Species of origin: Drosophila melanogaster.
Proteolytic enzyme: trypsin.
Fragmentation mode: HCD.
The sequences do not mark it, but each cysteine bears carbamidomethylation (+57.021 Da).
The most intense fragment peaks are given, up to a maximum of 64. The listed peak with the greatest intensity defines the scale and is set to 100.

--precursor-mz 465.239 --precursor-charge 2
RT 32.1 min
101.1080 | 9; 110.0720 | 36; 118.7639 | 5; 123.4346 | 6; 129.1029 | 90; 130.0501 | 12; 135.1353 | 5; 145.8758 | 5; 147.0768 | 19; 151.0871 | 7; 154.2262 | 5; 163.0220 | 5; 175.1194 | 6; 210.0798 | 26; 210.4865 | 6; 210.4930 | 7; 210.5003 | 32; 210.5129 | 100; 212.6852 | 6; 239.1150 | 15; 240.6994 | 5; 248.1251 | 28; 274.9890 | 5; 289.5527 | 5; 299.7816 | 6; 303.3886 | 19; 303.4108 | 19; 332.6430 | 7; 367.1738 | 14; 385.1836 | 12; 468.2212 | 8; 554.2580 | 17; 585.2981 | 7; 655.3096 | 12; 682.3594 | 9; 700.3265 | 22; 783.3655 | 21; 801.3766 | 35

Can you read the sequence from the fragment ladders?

The precursor sits at m/z 465.239 with charge 2+, so the neutral mass is 928.463 Da.

With water plus a proton (19.018) as the starting point, the y ladder from the C-terminus reads:
y1 147.0768: +128.0590 = Q
y2 248.1251: +101.0483 = T
y3 385.1836: +137.0585 = H
y5 585.2981: +200.1145 = a gap consistent with L/I + S, or T + V
y6 700.3265: +115.0284 = D
y7 801.3766: +101.0501 = T
Beyond the last y ion, up to the whole peptide (MH+): 128.09 = K

Partial sequence: KTD<gap 200.1145>HTQ.

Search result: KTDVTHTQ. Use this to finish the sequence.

200.1145 Da is VT, whose residues add up to 200.116.
The whole peptide comes to 928.461 Da, against 928.463 measured.

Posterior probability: 99%
Peaks accounted for:
101.1080: a1
110.0720: H immonium
130.0501: y1-NH3
147.0768: y1
248.1251: y2
367.1738: y3-H2O
385.1836: y3
468.2212: y4-H2O
585.2981: y5
682.3594: b6
700.3265: y6
783.3655: y7-H2O
801.3766: y7